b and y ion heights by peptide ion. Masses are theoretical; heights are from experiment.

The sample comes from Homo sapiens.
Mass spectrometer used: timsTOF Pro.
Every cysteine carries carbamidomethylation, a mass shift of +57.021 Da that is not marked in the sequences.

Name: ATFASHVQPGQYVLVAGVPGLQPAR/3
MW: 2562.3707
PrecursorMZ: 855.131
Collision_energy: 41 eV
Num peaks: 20
498.749 67 b10²⁺
562.778 4 b11²⁺
615.289 38 b6
644.309 35 b12²⁺
693.844 52 b13²⁺
714.357 44 b7
738.426 100 y7
750.386 44 b14²⁺
799.920 26 b15²⁺
835.438 38 b16²⁺
837.494 34 y8
842.416 38 b8
894.516 43 y9
965.553 36 y10
996.490 24 b10
1064.621 29 y11
1124.548 14 b11
1177.705 17 y12
1287.612 60 b12
1499.764 27 b14

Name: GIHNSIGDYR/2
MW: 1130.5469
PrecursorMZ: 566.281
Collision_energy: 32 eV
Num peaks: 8
338.182 71 y2
422.215 53 b4
510.231 65 y4
623.315 61 y5
710.347 83 y6
794.379 67 b8
824.390 100 y7
961.449 26 y8

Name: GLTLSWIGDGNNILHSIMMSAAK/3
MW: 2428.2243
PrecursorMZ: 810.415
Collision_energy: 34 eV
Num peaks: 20
272.160 54 b3
376.219 30 y4
472.277 100 b5
488.241 52 y9²⁺
638.300 65 y6
658.347 42 y12²⁺
743.879 37 y14²⁺
751.384 47 y7
771.440 55 b7
801.392 64 y15²⁺
829.903 83 y16²⁺
838.416 27 y8
886.445 47 y17²⁺
975.475 62 y9
979.485 58 y18²⁺
1023.001 35 y19²⁺
1071.030 29 b20²⁺
1079.543 73 y20²⁺
1088.559 11 y10
1114.553 28 b11

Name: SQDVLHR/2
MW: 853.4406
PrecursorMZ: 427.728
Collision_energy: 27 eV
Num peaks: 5
331.125 53 b3
425.262 56 y3
430.193 86 b4
524.330 85 y4
639.357 100 y5

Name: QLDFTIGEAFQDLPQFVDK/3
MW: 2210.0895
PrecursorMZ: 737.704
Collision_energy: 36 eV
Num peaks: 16
262.140 71 y2
357.177 56 b3
504.245 51 b4
508.277 58 y4
605.293 86 b5
718.377 48 b6
733.388 100 y6
775.398 54 b7
846.472 95 y7
904.441 56 b8
961.499 39 y8
975.478 77 b9
1089.557 33 y9
1236.626 74 y10
1307.663 50 y11
1493.727 44 y13

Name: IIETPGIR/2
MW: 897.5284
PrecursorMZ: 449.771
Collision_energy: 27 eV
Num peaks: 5
345.224 34 y3
442.277 36 y4
543.325 23 y5
672.367 100 y6
785.452 71 y7